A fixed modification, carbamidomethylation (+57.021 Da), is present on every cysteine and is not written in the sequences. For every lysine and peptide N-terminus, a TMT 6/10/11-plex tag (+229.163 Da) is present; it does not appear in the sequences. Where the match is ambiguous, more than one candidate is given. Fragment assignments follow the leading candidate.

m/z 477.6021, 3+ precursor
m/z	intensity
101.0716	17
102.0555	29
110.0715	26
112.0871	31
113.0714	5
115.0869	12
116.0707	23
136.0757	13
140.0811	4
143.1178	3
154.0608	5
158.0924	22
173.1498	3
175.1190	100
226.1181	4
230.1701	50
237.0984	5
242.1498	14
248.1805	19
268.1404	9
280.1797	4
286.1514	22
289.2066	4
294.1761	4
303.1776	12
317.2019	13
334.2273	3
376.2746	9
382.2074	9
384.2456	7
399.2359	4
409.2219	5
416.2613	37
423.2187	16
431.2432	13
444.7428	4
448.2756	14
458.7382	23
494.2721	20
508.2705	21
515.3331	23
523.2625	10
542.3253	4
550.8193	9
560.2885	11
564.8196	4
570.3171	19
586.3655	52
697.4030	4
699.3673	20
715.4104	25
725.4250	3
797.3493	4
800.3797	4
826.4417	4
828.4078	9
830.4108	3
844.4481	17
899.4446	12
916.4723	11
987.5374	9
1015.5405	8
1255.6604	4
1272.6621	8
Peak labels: 175.1190 = y1 +R, 303.1776 = y2 +Q, 416.2613 = y3 +L, 515.3331 = y4 +V, 586.3655 = y5 +A, 715.4104 = y6 +E, 844.4481 = y7 +E, 317.2019 = b1 +S, 431.2432 = b2 +N, 294.1761 = b3^2 +R, 423.2187 = b5^2 +EE, 916.4723 = b6 +A, 458.7382 = b6^2, 1015.5405 = b7 +V, 508.2705 = b7^2, 564.8196 = b8^2 +L, 158.0924 = y1-NH3, 286.1514 = y2-NH3, 399.2359 = y3-NH3, 697.4030 = y6-H2O, 826.4417 = y7-H2O, 570.3171 = b3-NH3, 699.3673 = b4-NH3, 828.4078 = b5-NH3, 899.4446 = b6-NH3, 289.2066 = a1, 987.5374 = a7, 242.1498 = internal-LQ, 101.0716 = imm(Q), 102.0555 = imm(E), 112.0871 = imm(R-NH3), 230.1701 = intact tag
Proposed peptides:
- SNREEAVLQR: firm
PTMs: only the fixed ones; Precursor mass error: +0.3 ppm; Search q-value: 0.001; Organism: Homo sapiens

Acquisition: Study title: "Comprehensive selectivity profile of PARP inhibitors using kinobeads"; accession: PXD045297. The sample comes from Homo sapiens. The sample: material: lysate mix of HEK293, K-562, HepG2 cells and placenta; method: kinobeads pull-down, TMT labelled. The protein sample was treated with trypsin for digestion.